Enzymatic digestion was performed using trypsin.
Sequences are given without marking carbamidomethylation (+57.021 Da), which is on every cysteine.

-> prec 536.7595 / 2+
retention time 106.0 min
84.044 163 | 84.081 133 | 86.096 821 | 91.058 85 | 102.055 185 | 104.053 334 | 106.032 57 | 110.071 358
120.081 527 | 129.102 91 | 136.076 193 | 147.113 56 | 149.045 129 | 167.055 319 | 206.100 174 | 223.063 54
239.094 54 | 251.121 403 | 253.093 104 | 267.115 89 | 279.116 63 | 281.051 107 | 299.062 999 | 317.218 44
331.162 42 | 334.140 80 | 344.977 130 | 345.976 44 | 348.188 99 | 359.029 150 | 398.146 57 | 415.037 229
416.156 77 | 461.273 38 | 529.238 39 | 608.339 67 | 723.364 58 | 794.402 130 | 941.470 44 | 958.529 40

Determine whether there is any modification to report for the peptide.
Modifications to report: none.

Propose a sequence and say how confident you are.
  MFADFLNSK (0.99)

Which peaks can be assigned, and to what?
y1+ = 147.11 | y3+ = 348.19 | y4+ = 461.27 | y5+ = 608.34 | y6+ = 723.36 | y7+ = 794.40 | y8+ = 941.47 | b2+ = 279.12 | y1-H2O+ = 129.10 | y3-NH3+ = 331.16 | a2+ = 251.12 | int FAD = 334.14 | immonium K-NH3 = 84.08 | immonium L/I = 86.10 | immonium M = 104.05 | immonium F = 120.08

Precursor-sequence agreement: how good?
Theoretical m/z = 536.7602, thus error = -1.4 ppm.